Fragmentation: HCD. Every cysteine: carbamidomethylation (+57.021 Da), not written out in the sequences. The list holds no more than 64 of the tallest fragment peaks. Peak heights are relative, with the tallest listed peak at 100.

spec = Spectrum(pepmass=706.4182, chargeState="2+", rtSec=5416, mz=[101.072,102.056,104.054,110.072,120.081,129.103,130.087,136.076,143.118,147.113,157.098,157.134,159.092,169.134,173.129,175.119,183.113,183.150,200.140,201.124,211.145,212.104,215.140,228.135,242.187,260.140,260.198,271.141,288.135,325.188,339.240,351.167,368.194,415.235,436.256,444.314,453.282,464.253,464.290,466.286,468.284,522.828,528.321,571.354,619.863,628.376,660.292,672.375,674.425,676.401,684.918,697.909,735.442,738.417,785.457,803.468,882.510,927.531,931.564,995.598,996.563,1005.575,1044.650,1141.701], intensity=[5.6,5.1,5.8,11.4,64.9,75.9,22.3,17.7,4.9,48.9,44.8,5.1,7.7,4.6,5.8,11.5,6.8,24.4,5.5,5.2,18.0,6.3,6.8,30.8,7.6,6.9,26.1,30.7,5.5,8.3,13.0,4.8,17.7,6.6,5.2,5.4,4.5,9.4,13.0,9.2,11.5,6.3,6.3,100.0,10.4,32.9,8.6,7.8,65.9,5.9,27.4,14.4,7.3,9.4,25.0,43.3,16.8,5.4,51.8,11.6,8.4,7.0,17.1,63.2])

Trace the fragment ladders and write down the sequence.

A neutral mass of 1410.822 Da follows from the precursor at m/z 706.4182 with charge 2+.

With water plus a proton (19.018) as the starting point, the y ladder from the C-terminus reads:
y1 147.113: +128.095 = K
y2 260.198: +113.085 = L/I
y4 464.290: +204.092 = tentatively F + G, order unknown
y6 674.425: +210.135 = tentatively L/I + P, order unknown
y7 803.468: +129.043 = E
y8 931.564: +128.096 = K
y9 1044.650: +113.086 = L/I
y10 1141.701: +97.051 = P
Gap from the last y ion to MH+: 270.13 = tentatively N + R, order unknown

b ions, from the N-terminus, starting at a proton (1.007):
b? 157.098: +156.091 = tentatively R, or G + V, order unknown
b? 271.141: +114.043 = N
b? 368.194: +97.053 = P
b? 738.417: +370.223 = a gap, not read here
b? 1005.575: +267.158 = a gap, not read here
The last b ion falls 388.24 short of MH+ minus water, which corresponds to a gap, not read here

b 1005.575 plus y 464.290 differs from the neutral mass plus two protons by 57.03 = G
b 1005.575 plus y 260.198 differs from the neutral mass plus two protons by 147.06 = F

Combined: (156.091 Da)NPLKE(210.135 Da)GFLK. These steps give only the mass of each gap. L stands for leucine or isoleucine, which have the same mass.

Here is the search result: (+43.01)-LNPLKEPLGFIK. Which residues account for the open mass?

(+43.01)-L weighs 156.090, for the gap of 156.091.
PL weighs 210.137, for the gap of 210.135.
The peptide's calculated mass is 1410.823 Da.

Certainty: near certain, 99%
Interpreted peaks:
- 571.35: y10++
- 129.10: a1
- 674.43: y6
- 120.08: imm(F)
- 1141.70: y10
- 931.56: y8
- 147.11: y1
- 157.10: b1
- 803.47: y7
- 628.38: y11++
- 271.14: b2
- 260.20: y2
- 785.46: y7-H2O
- 183.15: int. PL-CO
- 130.09: y1-NH3
- 211.15: int. PL
- 368.19: b3
- 1044.65: y9
- 697.91: precursor-NH3++
- 339.24: int. PLK
- 464.29: y4
- 468.28: int. PLKE
- 619.86: y11-NH3++
- 464.25: b4-NH3
- 738.42: b6
- 466.29: y8++
- 325.19: int. NPL
- 242.19: y2-H2O
- 1005.58: b9
- 415.24: int. PLGF
- 528.32: int. PLGFI
- 212.10: int. NP
- 522.83: y9++
- 102.06: imm(E)
- 351.17: b3-NH3
- 453.28: int. NPLK